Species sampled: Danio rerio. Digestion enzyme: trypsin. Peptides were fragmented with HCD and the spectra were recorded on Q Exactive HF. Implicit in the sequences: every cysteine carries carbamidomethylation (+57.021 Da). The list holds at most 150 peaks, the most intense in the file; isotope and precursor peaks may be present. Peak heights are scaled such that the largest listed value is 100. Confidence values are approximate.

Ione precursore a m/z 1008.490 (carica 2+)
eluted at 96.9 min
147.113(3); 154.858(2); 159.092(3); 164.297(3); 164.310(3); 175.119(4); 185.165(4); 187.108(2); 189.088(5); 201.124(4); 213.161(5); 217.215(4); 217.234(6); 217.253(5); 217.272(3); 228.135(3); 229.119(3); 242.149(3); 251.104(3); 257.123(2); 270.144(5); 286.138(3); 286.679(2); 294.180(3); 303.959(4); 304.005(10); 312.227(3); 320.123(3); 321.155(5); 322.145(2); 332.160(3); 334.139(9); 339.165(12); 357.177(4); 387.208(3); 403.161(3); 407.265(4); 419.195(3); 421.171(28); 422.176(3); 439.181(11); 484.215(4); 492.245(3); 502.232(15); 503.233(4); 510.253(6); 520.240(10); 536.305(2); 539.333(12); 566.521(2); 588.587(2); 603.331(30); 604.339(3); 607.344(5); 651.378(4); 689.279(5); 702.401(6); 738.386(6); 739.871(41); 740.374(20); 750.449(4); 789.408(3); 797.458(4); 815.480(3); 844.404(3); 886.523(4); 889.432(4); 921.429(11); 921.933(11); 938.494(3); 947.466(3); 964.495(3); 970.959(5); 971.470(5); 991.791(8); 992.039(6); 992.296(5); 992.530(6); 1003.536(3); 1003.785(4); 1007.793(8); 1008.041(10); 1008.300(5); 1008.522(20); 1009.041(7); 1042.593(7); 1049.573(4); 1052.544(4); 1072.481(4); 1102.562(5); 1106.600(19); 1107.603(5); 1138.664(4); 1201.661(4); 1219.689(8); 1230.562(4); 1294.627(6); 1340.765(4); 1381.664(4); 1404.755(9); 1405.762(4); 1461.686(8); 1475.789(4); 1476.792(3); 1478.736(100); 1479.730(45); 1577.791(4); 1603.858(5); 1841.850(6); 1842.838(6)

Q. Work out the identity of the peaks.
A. 147.113 -> y1 | 187.108 -> int. SV | 189.088 -> b2 | 201.124 -> int. SI | 251.104 -> int. SY | 294.180 -> y2 | 334.139 -> b3-H2O | 407.265 -> y3 | 421.171 -> b4-H2O | 422.176 -> b4-H2O isotope | 439.181 -> b4 | 520.240 -> b5-H2O | 536.305 -> y4 | 607.344 -> y5 | 738.386 -> y6 | 739.871 -> y13++ | 740.374 -> y13++ isotope | 789.408 -> y14++ | 938.494 -> y8 | 1052.544 -> y9 | 1294.627 -> y11 | 1381.664 -> y12 | 1461.686 -> y13-NH3 | 1478.736 -> y13 | 1479.730 -> y13 isotope | 1577.791 -> y14

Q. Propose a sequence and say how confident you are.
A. TSYSVPSNQNSIMAELFK - near certain, 99%